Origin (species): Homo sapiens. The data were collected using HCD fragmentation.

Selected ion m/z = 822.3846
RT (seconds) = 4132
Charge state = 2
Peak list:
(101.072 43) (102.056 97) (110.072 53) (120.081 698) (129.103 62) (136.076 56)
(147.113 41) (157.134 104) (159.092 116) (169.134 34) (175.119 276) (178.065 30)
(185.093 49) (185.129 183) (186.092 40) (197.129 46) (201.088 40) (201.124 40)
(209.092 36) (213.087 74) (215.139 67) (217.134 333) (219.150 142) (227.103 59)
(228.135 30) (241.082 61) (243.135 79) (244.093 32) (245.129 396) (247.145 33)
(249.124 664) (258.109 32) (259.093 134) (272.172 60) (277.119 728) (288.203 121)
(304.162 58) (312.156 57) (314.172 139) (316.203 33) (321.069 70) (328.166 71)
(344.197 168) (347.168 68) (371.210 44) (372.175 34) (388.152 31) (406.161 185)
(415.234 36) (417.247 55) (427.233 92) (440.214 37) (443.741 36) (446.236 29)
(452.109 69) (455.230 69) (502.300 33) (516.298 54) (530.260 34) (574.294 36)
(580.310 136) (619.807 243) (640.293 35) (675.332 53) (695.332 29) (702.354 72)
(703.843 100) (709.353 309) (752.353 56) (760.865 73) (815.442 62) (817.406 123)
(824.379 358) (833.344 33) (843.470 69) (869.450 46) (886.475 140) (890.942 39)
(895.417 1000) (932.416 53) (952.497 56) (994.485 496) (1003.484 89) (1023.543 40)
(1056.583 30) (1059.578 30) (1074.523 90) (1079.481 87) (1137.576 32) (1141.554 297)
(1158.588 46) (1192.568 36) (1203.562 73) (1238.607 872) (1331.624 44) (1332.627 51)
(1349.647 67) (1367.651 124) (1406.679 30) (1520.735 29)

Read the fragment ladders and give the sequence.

The precursor, m/z 822.3846 with charge state 2+, has neutral mass 1642.755 Da.

y series read C-terminus first; origin at water plus a proton (19.018):
y1 175.119: +156.101 = R
y2 304.162: +129.043 = E
y3 417.247: +113.085 = L/I
y4 580.310: +163.063 = Y
y5 709.353: +129.043 = E
y6 824.379: +115.026 = D
y7 895.417: +71.038 = A
y8 994.485: +99.068 = V
y9 1141.554: +147.069 = F
y10 1238.607: +97.053 = P
y11 1367.651: +129.044 = E
MH+ minus the last y ion: 276.11 = possibly E + F

b-ion ladder, read starting at the N-terminus, from a single proton (1.007):
b2 277.119: +276.112 = possibly E + F
b3 406.161: +129.042 = E

So far the sequence reads (276.112 Da)EPFVADEYLER, with masses in place of the unread parts. L is written for L/I.

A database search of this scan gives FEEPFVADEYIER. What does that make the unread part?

FE weighs 276.111, for the gap of 276.112.
Peptide mass: 1642.752 Da (calculated).

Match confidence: high
Labelled peaks: y7 895.417; y10 1238.607; b2 277.119; immonium F 120.081; a2 249.124; y8 994.485; internal PF 245.129; y6 824.379; internal PF-CO 217.134; y5 709.353; y9 1141.554; y1 175.119; y10++ 619.807; b3 406.161; internal PFV 344.197; internal FV-CO 219.150; y4 580.310; internal EE 259.093; y11 1367.651; immonium E 102.056; internal IE 243.135; internal IE-CO 215.139; y11-H2O 1349.647; internal EE-H2O 241.082; internal EP 227.103; y2 304.162; immonium Y 136.076; y3 417.247; internal PFVA 415.234; internal EP-H2O 209.092; internal PFVAD 530.260; internal FV 247.145; b3-H2O 388.152